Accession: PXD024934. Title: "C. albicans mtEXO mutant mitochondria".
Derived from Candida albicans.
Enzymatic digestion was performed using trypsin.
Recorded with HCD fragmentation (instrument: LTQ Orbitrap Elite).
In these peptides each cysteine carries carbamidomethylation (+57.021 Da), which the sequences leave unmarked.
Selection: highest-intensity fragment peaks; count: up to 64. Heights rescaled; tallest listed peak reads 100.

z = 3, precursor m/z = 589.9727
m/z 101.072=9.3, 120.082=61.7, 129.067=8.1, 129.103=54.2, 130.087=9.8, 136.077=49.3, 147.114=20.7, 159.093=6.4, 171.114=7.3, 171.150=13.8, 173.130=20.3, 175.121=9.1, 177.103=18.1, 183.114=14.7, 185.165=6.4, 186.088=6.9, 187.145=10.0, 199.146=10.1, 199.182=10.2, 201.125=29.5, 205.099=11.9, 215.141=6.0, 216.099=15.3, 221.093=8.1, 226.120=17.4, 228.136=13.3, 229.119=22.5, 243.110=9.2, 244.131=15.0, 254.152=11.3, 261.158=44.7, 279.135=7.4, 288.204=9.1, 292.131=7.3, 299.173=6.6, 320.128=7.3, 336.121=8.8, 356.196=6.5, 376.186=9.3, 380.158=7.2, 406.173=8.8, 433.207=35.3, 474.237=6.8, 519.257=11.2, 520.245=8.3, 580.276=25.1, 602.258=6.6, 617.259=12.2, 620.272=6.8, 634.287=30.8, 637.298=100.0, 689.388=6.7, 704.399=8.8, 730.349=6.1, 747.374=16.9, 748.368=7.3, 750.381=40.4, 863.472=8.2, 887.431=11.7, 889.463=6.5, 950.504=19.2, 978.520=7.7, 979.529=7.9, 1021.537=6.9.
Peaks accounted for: 147.114 = y1, 261.158 = y2, 376.186 = y3, 433.207 = y4, 580.276 = y5, 637.298 = y6, 750.381 = y7, 863.472 = y8, 950.504 = y9, 1021.537 = y10, 229.119 = b2, 520.245 = b5, 634.287 = b6, 747.374 = b7, 129.103 = y1-H2O, 130.087 = y1-NH3, 244.131 = y2-NH3, 620.272 = y6-NH3, 617.259 = b6-NH3, 730.349 = b7-NH3, 887.431 = b9-H2O, 201.125 = a2, 101.072 = internal-GA-CO, 129.067 = internal-GA, 171.114 = internal-LG, 177.103 = internal-GF-CO, 186.088 = internal-AN, 205.099 = internal-GF, 221.093 = internal-YG, 228.136 = internal-NL, 243.110 = internal-GAN, 292.131 = internal-YGA, 299.173 = internal-ANL, 320.128 = internal-FGD, 336.121 = internal-DYG, 356.196 = internal-GANL, 406.173 = internal-YGAN, 120.082 = F immonium, 136.077 = Y immonium
Top hit: LDYGANLASLLGFGDNK
Conf.: almost certain, 99%
Could also be: none found
Calculated mass: 1766.8839 Da
Mass error: +7.0 ppm
Bond coverage: 13 of 16
From protein: Citrate synthase (CIT1, A0A1D8PSH3)
Species: Candida albicans
Stretches of unproven order: L1-D2, Y3-A5